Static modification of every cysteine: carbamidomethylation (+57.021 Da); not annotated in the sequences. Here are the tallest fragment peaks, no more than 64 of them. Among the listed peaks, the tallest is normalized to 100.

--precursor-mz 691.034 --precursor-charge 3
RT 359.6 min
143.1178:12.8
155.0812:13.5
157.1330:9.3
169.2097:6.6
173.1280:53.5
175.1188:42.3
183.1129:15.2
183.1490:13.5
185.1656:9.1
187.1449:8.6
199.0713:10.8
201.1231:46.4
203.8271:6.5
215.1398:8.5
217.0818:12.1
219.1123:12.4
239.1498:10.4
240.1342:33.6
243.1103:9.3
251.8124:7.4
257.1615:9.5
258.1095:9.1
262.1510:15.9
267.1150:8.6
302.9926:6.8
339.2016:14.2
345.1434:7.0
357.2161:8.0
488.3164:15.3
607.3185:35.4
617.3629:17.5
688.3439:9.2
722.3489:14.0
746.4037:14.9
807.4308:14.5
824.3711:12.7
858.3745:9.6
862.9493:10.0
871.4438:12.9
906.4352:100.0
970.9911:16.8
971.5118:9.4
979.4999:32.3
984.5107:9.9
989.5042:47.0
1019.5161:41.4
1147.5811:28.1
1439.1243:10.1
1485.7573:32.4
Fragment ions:
m/z 175.1188: y1 +R
m/z 262.1510: y2 +S
m/z 488.3164: y4 +LL
m/z 617.3629: y5 +E
m/z 746.4037: y6 +E
m/z 906.4352: y7 +C
m/z 1019.5161: y8 +I
m/z 1147.5811: y9 +Q
m/z 1485.7573: y12 +PLQ
m/z 807.4308: y13²⁺ +K
m/z 979.4999: y16²⁺ +SEQ
m/z 201.1231: b2 +IS
m/z 862.9493: y14-NH3²⁺
m/z 970.9911: y16-NH3²⁺
m/z 183.1129: b2-H2O
m/z 173.1280: a2
m/z 199.0713: internal SE-H2O
m/z 217.0818: internal SE
m/z 257.1615: internal QK
m/z 258.1095: internal EQ
m/z 339.2016: internal PLQ
Match: ISEQKPLQQICEELLSR 99%
PTMs: only the fixed ones; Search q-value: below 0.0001; Observed mass: 2070.080 Da; Order not fixed by the main ion series: E3-Q4, P6-Q8

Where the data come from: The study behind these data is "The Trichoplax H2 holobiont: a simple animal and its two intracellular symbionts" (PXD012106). The biological source of the sample is Trichoplax sp. H2. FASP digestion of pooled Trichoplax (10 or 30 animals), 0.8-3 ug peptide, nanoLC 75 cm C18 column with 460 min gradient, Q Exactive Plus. Sample details: material: whole animals. Digest: trypsin. Tandem mass spectra were obtained by HCD.